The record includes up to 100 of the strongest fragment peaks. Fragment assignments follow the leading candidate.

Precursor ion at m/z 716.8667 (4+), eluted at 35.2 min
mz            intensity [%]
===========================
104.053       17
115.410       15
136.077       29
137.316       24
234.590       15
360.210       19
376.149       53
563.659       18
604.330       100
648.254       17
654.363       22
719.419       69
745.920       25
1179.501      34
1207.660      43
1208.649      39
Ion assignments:
- 719.42: y6
- 360.21: y6^2+
- 1207.66: y10
- 604.33: y10^2+
- 745.92: y13^2+ +LAV
- 376.15: int. YDP
- 104.05: immonium M
- 136.08: immonium Y
Candidates: {"MQFIHENYDPVLAVPYDIPVKGYR": "low, 60%"}

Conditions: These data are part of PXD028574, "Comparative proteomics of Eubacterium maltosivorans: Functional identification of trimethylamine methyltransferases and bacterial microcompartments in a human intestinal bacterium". Species sampled: Eubacterium maltosivorans. Experimental condition: material: cells; medium: basal medium with 2.5 g/L peptone and 2.5 g/L yeast extract; treatment: carnitine; dose: 20 mM; time: late exponential phase. Digestion of the proteins employed trypsin. Instrument and fragmentation method: Orbitrap Exploris 480, HCD.